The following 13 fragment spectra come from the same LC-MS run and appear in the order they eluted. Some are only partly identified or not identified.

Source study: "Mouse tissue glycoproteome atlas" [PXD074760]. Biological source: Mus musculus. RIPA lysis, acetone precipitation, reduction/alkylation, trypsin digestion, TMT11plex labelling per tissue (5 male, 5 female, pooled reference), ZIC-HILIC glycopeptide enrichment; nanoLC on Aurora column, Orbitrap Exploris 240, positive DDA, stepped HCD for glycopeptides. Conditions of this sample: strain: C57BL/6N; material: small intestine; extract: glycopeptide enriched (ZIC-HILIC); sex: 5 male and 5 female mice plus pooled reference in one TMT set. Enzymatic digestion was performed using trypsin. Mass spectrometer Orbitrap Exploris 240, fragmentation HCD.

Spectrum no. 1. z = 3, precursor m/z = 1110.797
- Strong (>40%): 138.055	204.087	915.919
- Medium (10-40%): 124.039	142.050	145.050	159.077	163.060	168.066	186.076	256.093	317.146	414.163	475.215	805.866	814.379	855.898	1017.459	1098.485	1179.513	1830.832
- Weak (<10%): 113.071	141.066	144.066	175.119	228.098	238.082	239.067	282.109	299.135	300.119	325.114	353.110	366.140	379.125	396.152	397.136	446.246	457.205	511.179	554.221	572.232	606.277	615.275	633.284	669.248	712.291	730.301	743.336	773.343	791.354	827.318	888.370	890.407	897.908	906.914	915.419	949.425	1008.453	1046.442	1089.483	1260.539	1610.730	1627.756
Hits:
1) (tmt)-SEC(cam)HFYNGTQR carrying about 1703 Da of N-glycan of unsettled composition - 0.90
Matched peaks: 915.92 -> Y1^2 | 138.06 -> oxonium HexNAc fragment | 204.09 -> oxonium HexNAc | 1017.46 -> Y2^2 | 168.07 -> oxonium HexNAc-2H2O | 1098.49 -> Y3^2 | 159.08 -> internal GT | 186.08 -> oxonium HexNAc-H2O | 1830.83 -> Y1 | 1179.51 -> Y4^2 | 814.38 -> Y0^2 | 141.07 -> internal GT-H2O | 366.14 -> oxonium HexHexNAc | 144.07 -> oxonium HexNAc fragment | 1260.54 -> Y5^2 | 175.12 -> y1 | 743.34 -> b4 | 446.25 -> b2 | 1627.76 -> Y0 | 890.41 -> b5 | 606.28 -> b3

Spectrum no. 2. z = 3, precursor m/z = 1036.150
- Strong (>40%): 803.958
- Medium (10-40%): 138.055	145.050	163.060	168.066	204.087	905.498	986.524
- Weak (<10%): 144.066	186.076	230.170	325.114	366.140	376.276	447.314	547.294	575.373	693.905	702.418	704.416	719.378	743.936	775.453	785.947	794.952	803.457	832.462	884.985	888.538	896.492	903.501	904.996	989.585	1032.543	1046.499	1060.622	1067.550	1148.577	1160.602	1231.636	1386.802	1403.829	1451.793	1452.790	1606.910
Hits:
1) (tmt)-NATLAEQAK(tmt) carrying about 1703 Da of N-glycan of unsettled composition - 0.90
Matched peaks: 803.96 -> Y1^2 | 204.09 -> oxonium HexNAc | 138.06 -> oxonium HexNAc fragment | 905.50 -> Y2^2 | 168.07 -> oxonium HexNAc-2H2O | 986.52 -> Y3^2 | 186.08 -> oxonium HexNAc-H2O | 1606.91 -> Y1 | 702.42 -> Y0^2 | 366.14 -> oxonium HexHexNAc | 376.28 -> y1 | 447.31 -> y2 | 575.37 -> y3 | 1067.55 -> Y4^2 | 1403.83 -> Y0 | 775.45 -> y5 | 144.07 -> oxonium HexNAc fragment | 230.17 -> intact tag | 704.42 -> y4 | 989.59 -> y7 | 1060.62 -> y8 | 888.54 -> y6 | 1148.58 -> Y5^2

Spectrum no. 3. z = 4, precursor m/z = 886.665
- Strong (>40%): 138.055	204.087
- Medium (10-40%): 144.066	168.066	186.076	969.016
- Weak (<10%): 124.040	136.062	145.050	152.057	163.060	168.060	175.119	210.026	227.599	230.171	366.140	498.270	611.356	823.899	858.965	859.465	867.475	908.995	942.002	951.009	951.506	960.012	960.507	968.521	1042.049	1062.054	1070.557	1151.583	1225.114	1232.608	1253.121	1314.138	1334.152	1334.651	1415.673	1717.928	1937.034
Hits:
1) (tmt)-MHLNGSNVQVLHR with an N-glycan of about 1810 Da, composition not settled - 0.90
Matched peaks: 138.06 -> oxonium HexNAc fragment | 204.09 -> oxonium HexNAc | 168.07 -> oxonium HexNAc-2H2O | 186.08 -> oxonium HexNAc-H2O | 969.02 -> Y1^2 | 144.07 -> oxonium HexNAc fragment | 1070.56 -> Y2^2 | 366.14 -> oxonium HexHexNAc | 867.48 -> Y0^2 | 1151.58 -> Y3^2 | 175.12 -> y1 | 1232.61 -> Y4^2 | 498.27 -> b2 | 1937.03 -> Y1 | 230.17 -> intact tag | 611.36 -> b3 | 1042.05 -> Y1+Fuc^2

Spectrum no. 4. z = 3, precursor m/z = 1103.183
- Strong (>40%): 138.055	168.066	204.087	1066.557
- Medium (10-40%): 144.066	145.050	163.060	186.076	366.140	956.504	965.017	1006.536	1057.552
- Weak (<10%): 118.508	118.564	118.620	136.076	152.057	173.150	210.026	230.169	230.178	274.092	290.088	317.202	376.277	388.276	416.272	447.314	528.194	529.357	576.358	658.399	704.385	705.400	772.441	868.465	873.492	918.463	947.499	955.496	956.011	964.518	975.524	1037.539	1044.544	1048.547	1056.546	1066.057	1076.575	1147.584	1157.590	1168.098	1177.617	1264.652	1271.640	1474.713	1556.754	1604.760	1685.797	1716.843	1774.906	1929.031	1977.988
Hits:
1) (tmt)-SVLENTTSYEEAK(tmt) plus an N-glycan near 1379 Da; its composition is open - 0.90
Matched peaks: 138.06 -> oxonium HexNAc fragment | 204.09 -> oxonium HexNAc | 1066.56 -> Y1^2 | 168.07 -> oxonium HexNAc-2H2O | 186.08 -> oxonium HexNAc-H2O | 965.02 -> Y0^2 | 144.07 -> oxonium HexNAc fragment | 366.14 -> oxonium HexHexNAc | 576.36 -> y3 | 447.31 -> y2 | 705.40 -> y4 | 658.40 -> b4 | 376.28 -> y1 | 955.50 -> y6 | 416.27 -> b2 | 529.36 -> b3 | 230.17 -> intact tag | 1168.10 -> Y2^2 | 868.47 -> y5 | 1056.55 -> y7 | 317.20 -> b1 | 1157.59 -> y8 | 1929.03 -> Y0 | 136.08 -> Y immonium | 528.19 -> oxonium Hex2HexNAc | 772.44 -> b5 | 388.28 -> a2 | 873.49 -> b6 | 1044.54 -> b8-NH3 | 1271.64 -> y9

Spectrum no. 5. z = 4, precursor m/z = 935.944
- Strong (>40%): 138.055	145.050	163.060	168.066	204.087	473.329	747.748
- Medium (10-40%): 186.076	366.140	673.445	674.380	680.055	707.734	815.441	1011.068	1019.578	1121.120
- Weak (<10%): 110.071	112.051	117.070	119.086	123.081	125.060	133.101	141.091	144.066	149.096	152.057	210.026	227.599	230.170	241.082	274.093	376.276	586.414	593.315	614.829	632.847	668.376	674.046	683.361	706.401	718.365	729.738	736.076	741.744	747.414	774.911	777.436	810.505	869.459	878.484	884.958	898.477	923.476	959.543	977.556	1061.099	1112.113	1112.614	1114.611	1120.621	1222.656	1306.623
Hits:
1) (tmt)-FSELATVHN(HexNAc2Hex8)HSIPK(tmt) - 0.90
From protein: Trehalase (Treh, Q9JLT2)
Organism: Mus musculus
Matched peaks: 138.06 -> oxonium HexNAc fragment | 204.09 -> oxonium HexNAc | 747.75 -> Y1^3 | 168.07 -> oxonium HexNAc-2H2O | 473.33 -> y2 | 186.08 -> oxonium HexNAc-H2O | 1121.12 -> Y1^2 | 680.06 -> Y0^3 | 366.14 -> oxonium HexHexNAc | 815.44 -> Y2^3 | 1019.58 -> Y0^2 | 673.45 -> y4 | 144.07 -> oxonium HexNAc fragment | 230.17 -> intact tag | 810.51 -> y5 | 110.07 -> H immonium | 977.56 -> b7 | 869.46 -> Y3^3 | 376.28 -> y1 | 878.48 -> b6 | 586.41 -> y3 | 923.48 -> Y4^3 | 959.54 -> b7-H2O | 1114.61 -> b8 | 774.91 -> b12-NH3^2 | 1222.66 -> Y2^2 | 777.44 -> b5 | 593.32 -> b3 | 614.83 -> b9^2 | 683.36 -> b10^2 | 706.40 -> b4 | 718.37 -> b11-NH3^2

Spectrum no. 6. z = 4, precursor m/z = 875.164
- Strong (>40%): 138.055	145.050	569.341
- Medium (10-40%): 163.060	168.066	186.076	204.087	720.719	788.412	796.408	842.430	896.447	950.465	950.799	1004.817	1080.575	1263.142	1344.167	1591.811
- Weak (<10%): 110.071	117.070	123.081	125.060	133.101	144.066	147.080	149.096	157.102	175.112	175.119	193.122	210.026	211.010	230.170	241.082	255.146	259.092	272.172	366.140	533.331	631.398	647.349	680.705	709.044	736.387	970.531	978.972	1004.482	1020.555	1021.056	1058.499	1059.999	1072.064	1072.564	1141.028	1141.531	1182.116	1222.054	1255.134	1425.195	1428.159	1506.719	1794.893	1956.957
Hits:
1) (tmt)-FGVHFVNRSDPSLPR carrying about 1541 Da of N-glycan of unsettled composition - 0.90
Matched peaks: 569.34 -> y5 | 138.06 -> oxonium HexNAc fragment | 204.09 -> oxonium HexNAc | 1080.58 -> Y1^2 | 720.72 -> Y1^3 | 950.80 -> Y5^3 M+1 | 168.07 -> oxonium HexNAc-2H2O | 842.43 -> Y3^3 | 788.41 -> Y2^3 | 896.45 -> Y4^3 | 1263.14 -> Y3^2 | 950.47 -> Y5^3 | 186.08 -> oxonium HexNAc-H2O | 1344.17 -> Y4^2 | 1182.12 -> Y2^2 | 1425.20 -> Y5^2 | 230.17 -> intact tag | 366.14 -> oxonium HexHexNAc | 144.07 -> oxonium HexNAc fragment | 255.15 -> y2-NH3 | 533.33 -> b3 | 272.17 -> y2 | 110.07 -> H immonium | 175.12 -> y1

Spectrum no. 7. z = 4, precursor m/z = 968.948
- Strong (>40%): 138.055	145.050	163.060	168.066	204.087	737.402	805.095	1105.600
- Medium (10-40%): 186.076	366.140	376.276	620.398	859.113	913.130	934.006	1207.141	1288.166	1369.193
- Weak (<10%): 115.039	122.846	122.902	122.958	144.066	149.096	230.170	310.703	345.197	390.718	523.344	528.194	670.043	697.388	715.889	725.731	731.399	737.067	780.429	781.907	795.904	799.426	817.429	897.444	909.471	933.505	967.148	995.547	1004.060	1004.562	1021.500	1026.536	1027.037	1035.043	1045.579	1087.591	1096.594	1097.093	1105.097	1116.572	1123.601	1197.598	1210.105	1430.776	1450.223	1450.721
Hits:
1) (tmt)-DIGRN(HexNAc2Hex9)VTIEC(cam)PFK(tmt) via the M+1 peak - 0.90
From protein: Polymeric immunoglobulin receptor (Pigr, O70570)
Organism: Mus musculus
Matched peaks: 138.06 -> oxonium HexNAc fragment | 1105.60 -> y7-H2O | 737.40 -> Y1^3 | 204.09 -> oxonium HexNAc | 805.10 -> Y2^3 | 168.07 -> oxonium HexNAc-2H2O | 859.11 -> Y3^3 | 186.08 -> oxonium HexNAc-H2O | 620.40 -> y3 | 1207.14 -> Y2^2 | 1288.17 -> Y3^2 | 366.14 -> oxonium HexHexNAc | 913.13 -> Y4^3 | 376.28 -> y1 | 1369.19 -> Y4^2 | 144.07 -> oxonium HexNAc fragment | 780.43 -> y4 | 1004.56 -> Y0^2 M+1 | 1450.72 -> Y5^2 M+1 | 230.17 -> intact tag | 310.70 -> y3^2 | 345.20 -> b1 | 523.34 -> y2 | 1004.06 -> Y0^2 | 909.47 -> y5 | 967.15 -> Y5^3 | 1123.60 -> y7 | 390.72 -> y4^2 | 1450.22 -> Y5^2 | 528.19 -> oxonium Hex2HexNAc

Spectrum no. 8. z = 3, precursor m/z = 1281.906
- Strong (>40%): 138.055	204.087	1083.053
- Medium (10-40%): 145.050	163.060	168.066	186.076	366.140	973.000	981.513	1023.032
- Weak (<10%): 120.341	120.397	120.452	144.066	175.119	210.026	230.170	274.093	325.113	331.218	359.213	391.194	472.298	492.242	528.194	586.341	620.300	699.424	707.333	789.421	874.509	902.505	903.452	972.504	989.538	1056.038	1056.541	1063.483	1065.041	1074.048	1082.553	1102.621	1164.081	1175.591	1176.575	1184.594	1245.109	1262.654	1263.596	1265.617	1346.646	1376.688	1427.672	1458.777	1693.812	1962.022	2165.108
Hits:
1) (tmt)-ELNISIC(cam)PVSQTSER plus an N-glycan near 1882 Da; its composition is open - 0.90
Matched peaks: 1083.05 -> Y1^2 | 204.09 -> oxonium HexNAc | 138.06 -> oxonium HexNAc fragment | 168.07 -> oxonium HexNAc-2H2O | 186.08 -> oxonium HexNAc-H2O | 981.51 -> Y0^2 | 366.14 -> oxonium HexHexNAc | 903.45 -> y8 | 1184.59 -> Y2^2 | 144.07 -> oxonium HexNAc fragment | 1063.48 -> y9 | 1265.62 -> Y3^2 | 1263.60 -> y11 | 707.33 -> y6 | 359.21 -> b1 | 175.12 -> y1 | 1346.65 -> Y4^2 | 472.30 -> b2 | 1176.58 -> y10 | 230.17 -> intact tag | 586.34 -> b3 | 699.42 -> b4 | 528.19 -> oxonium Hex2HexNAc | 1376.69 -> y12 | 274.09 -> oxonium NeuAc-H2O | 1962.02 -> Y0 | 620.30 -> y5 | 492.24 -> y4 | 1427.67 -> Y5^2 | 391.19 -> y3 | 331.22 -> a1 | 2165.11 -> Y1

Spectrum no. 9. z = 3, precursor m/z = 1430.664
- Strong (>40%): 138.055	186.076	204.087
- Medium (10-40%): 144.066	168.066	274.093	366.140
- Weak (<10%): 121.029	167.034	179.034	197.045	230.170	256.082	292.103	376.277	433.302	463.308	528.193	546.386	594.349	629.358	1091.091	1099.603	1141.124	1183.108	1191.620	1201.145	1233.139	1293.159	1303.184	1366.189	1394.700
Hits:
1) (tmt)-RQDPVSWNETFAQMSK(tmt) carrying about 1908 Da of N-glycan of unsettled composition - 0.90
Matched peaks: 138.06 -> oxonium HexNAc fragment | 204.09 -> oxonium HexNAc | 186.08 -> oxonium HexNAc-H2O | 168.07 -> oxonium HexNAc-2H2O | 144.07 -> oxonium HexNAc fragment | 366.14 -> oxonium HexHexNAc | 629.36 -> b3 | 1293.16 -> Y1^2 | 1394.70 -> Y2^2 | 528.19 -> oxonium Hex2HexNAc | 463.31 -> y2 | 230.17 -> intact tag | 1191.62 -> Y0^2 | 594.35 -> y3 | 376.28 -> y1

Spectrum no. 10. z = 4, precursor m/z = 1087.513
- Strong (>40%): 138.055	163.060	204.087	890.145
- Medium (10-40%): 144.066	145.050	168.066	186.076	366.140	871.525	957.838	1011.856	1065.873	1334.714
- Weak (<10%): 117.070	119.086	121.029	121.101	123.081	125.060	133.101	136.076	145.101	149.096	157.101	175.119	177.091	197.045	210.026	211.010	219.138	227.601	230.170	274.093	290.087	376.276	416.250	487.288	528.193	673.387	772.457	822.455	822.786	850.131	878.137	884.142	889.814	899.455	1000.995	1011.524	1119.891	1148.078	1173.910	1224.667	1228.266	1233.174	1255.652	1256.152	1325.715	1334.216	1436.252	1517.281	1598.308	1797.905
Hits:
1) (tmt)-WASVVVPLGK(tmt)EQNYTC(cam)R carrying about 1882 Da of N-glycan of unsettled composition - 0.90
Matched peaks: 138.06 -> oxonium HexNAc fragment | 204.09 -> oxonium HexNAc | 890.15 -> Y1^3 | 168.07 -> oxonium HexNAc-2H2O | 186.08 -> oxonium HexNAc-H2O | 1334.71 -> Y1^2 | 957.84 -> Y2^3 | 366.14 -> oxonium HexHexNAc | 1011.86 -> Y3^3 | 1065.87 -> Y4^3 | 144.07 -> oxonium HexNAc fragment | 871.53 -> b6 | 1119.89 -> Y5^3 | 230.17 -> intact tag | 772.46 -> b5 | 673.39 -> b4 | 1436.25 -> Y2^2 | 1233.17 -> Y0^2 | 822.79 -> Y0^3 M+1 | 274.09 -> oxonium NeuAc-H2O | 1517.28 -> Y3^2 | 416.25 -> b1 | 487.29 -> b2 | 528.19 -> oxonium Hex2HexNAc | 175.12 -> y1 | 1598.31 -> Y4^2 | 136.08 -> Y immonium | 822.46 -> Y0^3

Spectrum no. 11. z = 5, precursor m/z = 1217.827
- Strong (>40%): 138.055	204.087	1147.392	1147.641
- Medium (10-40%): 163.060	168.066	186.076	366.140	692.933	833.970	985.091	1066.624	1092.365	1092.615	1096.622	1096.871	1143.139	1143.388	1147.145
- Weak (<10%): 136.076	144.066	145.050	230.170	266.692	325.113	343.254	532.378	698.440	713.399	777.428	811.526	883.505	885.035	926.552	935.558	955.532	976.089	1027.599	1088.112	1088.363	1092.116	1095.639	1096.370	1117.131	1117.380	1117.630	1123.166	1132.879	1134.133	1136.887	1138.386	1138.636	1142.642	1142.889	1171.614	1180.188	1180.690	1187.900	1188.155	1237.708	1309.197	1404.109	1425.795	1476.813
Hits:
1) (tmt)-IQNILSEK(tmt)PSVTTVYINNGSVLQGSSVATIYDRK(tmt), glycosylated (about 1703 Da of glycan, composition uncertain) - 0.90
Matched peaks: 1147.64 -> Y1^4 M+2 | 1147.39 -> Y1^4 M+1 | 204.09 -> oxonium HexNAc | 138.06 -> oxonium HexNAc fragment | 1096.87 -> Y0^4 M+2 | 1096.62 -> Y0^4 M+1 | 1147.15 -> Y1^4 | 168.07 -> oxonium HexNAc-2H2O | 186.08 -> oxonium HexNAc-H2O | 692.93 -> b8^2 | 985.09 -> b14^2 | 833.97 -> y13^2 | 366.14 -> oxonium HexHexNAc | 1066.62 -> b15^2 | 1096.37 -> Y0^4 | 266.69 -> y2^2 | 713.40 -> y11^2 | 777.43 -> y12^2 | 144.07 -> oxonium HexNAc fragment | 1123.17 -> b16^2 | 935.56 -> b13^2 | 883.51 -> y14^2 | 230.17 -> intact tag | 955.53 -> y16^2 | 1180.69 -> b17^2 M+1 | 136.08 -> Y immonium | 885.04 -> b12^2 | 532.38 -> y2 | 698.44 -> b4 | 1425.80 -> y11 | 926.55 -> b13-H2O^2 | 1180.19 -> b17^2 | 343.25 -> b1 | 976.09 -> b14-H2O^2 | 1027.60 -> b7 | 1095.64 -> y7 | 811.53 -> b5

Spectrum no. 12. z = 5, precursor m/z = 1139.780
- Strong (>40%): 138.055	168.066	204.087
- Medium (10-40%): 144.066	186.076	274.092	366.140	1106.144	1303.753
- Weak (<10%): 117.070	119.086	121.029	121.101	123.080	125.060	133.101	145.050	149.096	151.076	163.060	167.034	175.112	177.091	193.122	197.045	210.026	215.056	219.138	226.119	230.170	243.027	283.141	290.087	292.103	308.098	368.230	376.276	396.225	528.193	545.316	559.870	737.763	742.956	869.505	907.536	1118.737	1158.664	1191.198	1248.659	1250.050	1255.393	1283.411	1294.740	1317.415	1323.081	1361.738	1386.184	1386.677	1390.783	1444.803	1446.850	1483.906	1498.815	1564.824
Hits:
1) (tmt)-ISDTNITAIPQGLPTSLTEVHLDGNK(tmt)ITK(tmt) with an N-glycan of about 1931 Da, composition not settled - 0.90
Matched peaks: 138.06 -> oxonium HexNAc fragment | 204.09 -> oxonium HexNAc | 168.07 -> oxonium HexNAc-2H2O | 366.14 -> oxonium HexHexNAc | 186.08 -> oxonium HexNAc-H2O | 1303.75 -> y20^2 | 144.07 -> oxonium HexNAc fragment | 1106.14 -> y16^2 | 1323.08 -> Y1^3 | 869.51 -> y20^3 | 396.23 -> internal IPQG | 528.19 -> oxonium Hex2HexNAc | 1118.74 -> y6 | 283.14 -> internal PQG | 559.87 -> y6^2 | 1483.91 -> y9 | 230.17 -> intact tag | 1191.20 -> y18^2 | 1390.78 -> Y2^3 | 737.76 -> y16^3 | 376.28 -> y1 | 545.32 -> b3 | 1498.82 -> Y4^3 | 1255.39 -> Y0^3 | 1158.66 -> b9 | 226.12 -> internal PQ | 1444.80 -> Y3^3 | 1294.74 -> y20-H2O^2

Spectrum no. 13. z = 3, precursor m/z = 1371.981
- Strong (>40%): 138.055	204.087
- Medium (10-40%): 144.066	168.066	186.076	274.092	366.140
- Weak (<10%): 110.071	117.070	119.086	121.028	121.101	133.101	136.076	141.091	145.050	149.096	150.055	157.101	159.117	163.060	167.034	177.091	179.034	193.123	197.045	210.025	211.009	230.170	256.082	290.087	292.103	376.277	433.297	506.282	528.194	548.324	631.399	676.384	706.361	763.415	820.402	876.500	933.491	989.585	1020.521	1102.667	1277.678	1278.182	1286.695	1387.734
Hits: unidentified